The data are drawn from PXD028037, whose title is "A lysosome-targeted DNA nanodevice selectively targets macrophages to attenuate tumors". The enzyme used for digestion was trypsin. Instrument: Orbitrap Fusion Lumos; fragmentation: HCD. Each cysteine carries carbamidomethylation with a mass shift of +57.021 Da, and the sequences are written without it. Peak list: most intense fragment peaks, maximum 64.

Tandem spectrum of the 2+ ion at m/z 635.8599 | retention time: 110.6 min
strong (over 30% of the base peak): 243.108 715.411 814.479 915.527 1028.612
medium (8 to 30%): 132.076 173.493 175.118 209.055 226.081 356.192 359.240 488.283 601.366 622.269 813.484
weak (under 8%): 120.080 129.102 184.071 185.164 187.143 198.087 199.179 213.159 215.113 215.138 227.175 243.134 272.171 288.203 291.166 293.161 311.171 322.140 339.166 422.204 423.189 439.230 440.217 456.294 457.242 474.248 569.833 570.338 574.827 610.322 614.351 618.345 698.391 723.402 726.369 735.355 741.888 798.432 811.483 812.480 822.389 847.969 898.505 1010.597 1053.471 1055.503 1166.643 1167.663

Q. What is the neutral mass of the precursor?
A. First m/z − 1.00728, then × 2: 1269.705 Da.

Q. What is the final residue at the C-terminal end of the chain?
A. Residue: arginine (R).

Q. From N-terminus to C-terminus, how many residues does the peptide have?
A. Length: 11 residues.

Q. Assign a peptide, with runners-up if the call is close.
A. NQLTVNLEAIR
Confidence in the match: 0.99

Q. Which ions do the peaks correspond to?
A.
- y1+, 175.12
- y2+, 288.20
- y3+, 359.24
- y4+, 488.28
- y5+, 601.37
- y6+, 715.41
- y7+, 814.48
- y8+, 915.53
- y9+, 1028.61
- b2+, 243.11
- b3+, 356.19
- b4+, 457.24
- y6-NH3+, 698.39
- y8-NH3+, 898.51
- y9-H2O+, 1010.60
- y10-H2O++, 569.83
- b2-NH3+, 226.08
- b3-NH3+, 339.17
- b4-H2O+, 439.23
- b4-NH3+, 440.22
- a2+, 215.11
- int. LT-CO, 187.14
- int. LT, 215.14
- int. LE, 243.13
- y10-H2O++ isotope, 570.34

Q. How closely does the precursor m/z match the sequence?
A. theoretical_mz=635.8593; error=+0.9 ppm.

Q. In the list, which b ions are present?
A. b2, b3 and b4.

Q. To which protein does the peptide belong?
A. Guanylate-binding protein 3 (Gbp3, Q61107), residues 13 to 23.